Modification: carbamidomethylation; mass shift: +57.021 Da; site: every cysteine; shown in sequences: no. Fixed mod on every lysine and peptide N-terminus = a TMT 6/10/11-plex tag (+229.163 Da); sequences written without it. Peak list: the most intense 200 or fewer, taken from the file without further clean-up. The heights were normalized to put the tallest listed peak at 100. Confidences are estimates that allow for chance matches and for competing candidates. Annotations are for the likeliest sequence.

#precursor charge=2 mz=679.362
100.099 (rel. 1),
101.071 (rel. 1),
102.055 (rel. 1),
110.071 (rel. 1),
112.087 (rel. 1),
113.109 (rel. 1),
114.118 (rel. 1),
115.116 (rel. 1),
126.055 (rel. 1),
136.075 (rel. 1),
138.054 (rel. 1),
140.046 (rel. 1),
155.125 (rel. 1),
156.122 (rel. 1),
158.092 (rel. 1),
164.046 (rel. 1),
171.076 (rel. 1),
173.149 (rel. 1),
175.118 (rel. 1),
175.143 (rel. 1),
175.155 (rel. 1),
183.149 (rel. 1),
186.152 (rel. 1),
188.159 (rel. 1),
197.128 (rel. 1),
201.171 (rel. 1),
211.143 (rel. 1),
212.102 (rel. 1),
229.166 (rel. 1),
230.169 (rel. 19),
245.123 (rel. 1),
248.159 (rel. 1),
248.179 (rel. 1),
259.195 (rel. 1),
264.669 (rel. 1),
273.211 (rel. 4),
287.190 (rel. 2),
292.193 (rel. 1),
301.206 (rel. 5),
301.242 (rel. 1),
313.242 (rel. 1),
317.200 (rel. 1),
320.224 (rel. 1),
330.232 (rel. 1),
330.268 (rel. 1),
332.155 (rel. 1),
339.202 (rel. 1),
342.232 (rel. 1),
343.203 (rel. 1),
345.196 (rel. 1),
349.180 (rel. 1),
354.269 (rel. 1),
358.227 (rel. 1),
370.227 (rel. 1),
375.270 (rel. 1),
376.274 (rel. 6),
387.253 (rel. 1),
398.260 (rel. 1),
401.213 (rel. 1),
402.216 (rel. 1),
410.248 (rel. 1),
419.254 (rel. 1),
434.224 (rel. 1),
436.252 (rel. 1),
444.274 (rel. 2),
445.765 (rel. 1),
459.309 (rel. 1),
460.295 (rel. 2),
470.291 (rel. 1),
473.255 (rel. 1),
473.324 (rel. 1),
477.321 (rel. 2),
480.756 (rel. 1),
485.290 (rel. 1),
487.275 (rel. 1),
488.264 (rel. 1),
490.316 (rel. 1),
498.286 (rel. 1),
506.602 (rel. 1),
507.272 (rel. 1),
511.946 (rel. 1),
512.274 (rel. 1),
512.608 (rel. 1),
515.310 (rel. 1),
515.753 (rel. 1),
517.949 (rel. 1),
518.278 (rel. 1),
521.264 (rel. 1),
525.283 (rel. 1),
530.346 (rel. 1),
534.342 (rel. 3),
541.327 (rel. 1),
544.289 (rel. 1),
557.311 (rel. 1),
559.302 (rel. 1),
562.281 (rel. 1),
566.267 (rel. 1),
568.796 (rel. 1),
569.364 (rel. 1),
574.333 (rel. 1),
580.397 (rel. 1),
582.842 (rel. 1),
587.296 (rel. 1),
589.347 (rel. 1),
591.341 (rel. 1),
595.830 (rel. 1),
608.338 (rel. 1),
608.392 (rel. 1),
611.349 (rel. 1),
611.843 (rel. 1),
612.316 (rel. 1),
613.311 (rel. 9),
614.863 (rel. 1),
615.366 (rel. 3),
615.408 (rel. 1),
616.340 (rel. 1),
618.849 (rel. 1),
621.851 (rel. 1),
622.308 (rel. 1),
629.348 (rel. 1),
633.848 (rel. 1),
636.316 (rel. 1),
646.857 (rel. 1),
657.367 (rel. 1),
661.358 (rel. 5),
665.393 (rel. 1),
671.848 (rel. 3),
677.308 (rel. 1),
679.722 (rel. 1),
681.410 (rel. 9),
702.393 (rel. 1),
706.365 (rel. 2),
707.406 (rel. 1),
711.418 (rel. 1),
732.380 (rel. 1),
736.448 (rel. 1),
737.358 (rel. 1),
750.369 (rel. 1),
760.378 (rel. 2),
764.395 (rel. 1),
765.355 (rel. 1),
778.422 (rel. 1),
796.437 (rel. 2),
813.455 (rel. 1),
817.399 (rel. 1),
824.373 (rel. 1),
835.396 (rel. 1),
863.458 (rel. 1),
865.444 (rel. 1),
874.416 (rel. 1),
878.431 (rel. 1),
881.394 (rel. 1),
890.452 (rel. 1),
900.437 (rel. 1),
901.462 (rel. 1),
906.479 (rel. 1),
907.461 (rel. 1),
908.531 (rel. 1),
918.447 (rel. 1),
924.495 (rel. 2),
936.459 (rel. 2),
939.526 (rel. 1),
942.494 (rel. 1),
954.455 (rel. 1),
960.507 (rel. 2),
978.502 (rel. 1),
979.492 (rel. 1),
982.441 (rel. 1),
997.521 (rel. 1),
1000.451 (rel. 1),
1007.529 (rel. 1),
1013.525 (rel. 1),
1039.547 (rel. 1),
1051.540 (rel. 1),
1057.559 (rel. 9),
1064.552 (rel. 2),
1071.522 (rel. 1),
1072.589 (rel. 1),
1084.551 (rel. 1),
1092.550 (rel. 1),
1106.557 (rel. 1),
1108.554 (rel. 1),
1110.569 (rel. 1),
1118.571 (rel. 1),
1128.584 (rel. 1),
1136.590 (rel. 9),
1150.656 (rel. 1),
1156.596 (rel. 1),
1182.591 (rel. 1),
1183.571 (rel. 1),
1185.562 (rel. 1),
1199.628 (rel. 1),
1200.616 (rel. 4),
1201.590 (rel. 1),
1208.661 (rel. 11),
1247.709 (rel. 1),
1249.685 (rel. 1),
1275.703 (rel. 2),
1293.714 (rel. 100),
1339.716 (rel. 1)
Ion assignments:
ion	m/z
y1+	376.274
y2+	477.321
y3+	534.342
y4+	681.410
y5+	796.437
y6+	924.495
y7+	1071.522
b1+	287.190
b2+	434.224
b3+	562.281
b4+	677.308
b5+	824.373
b6+	881.394
b7+	982.441
y2-H2O+	459.309
y2-NH3+	460.295
y5-H2O+	778.422
y6-H2O+	906.479
y6-NH3+	907.461
y7-CH4SO+	1007.529
b2-CH4SO+	370.227
b3-CH4SO+	498.286
b4-CH4SO+	613.311
b5-CH4SO+	760.378
b6-CH4SO+	817.399
b7-CH4SO+	918.447
a1+	259.195
a7+	954.455
imm Q	101.071
whole tag	230.169
Proposed peptides: {"GM(+15.99)QDFGTK": "probable"}
PTMs: oxidation on M2
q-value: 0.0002
Protein match: EF-hand domain-containing protein (NEMVEDRAFT_v1g131227, A7STK5)
Location: 68-75
Precursor neutral mass: 1356.709 Da

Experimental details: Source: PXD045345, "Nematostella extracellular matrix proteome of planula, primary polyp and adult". Taxon: Nematostella vectensis. Conditions of this sample: material: decellularized mesoglea (extracellular matrix). The proteins were cleaved with trypsin. Instrument = Q Exactive.